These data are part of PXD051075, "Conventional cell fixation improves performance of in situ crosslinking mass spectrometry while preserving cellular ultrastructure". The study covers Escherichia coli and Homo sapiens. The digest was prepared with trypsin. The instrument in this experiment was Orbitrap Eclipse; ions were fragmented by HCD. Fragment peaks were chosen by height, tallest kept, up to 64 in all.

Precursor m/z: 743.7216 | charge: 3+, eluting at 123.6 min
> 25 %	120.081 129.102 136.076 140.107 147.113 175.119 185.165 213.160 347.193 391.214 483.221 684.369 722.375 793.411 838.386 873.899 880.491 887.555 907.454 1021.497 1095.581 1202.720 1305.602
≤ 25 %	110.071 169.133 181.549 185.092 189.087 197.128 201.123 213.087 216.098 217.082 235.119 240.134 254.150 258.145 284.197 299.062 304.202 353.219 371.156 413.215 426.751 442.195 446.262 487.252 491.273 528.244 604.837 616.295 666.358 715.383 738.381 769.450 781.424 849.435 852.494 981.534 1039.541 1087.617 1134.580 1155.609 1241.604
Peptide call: LRK(+56.03)DDPVTNLNNAFEVAEK (90%)
PTMs: propionylation on K3
Molecular formula: C97H157N27O33
Error: -0.3 ppm
Matched intensity: 43%
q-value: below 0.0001
Taxon: Homo sapiens
Stretches of unproven order: L1-D5, F14-E15, A17-E18
Ion assignments: Imm-F (120.081) | y1-18 (129.102) | y1 (147.113) | y2-18 (258.145) | y3 (347.193) | b6^2 (391.214) | internal-LNNA (413.215) | y4 (446.262) | b8^2 (491.273) | b10^2 (604.837) | b5-18 (666.358) | b5 (684.369) | y6 (722.375) | b6 (781.424) | y7 (793.411) | a7 (852.494) | b7 (880.491) | y8 (907.454) | b8 (981.534) | y9 (1021.497) | b9 (1095.581) | y10 (1134.580)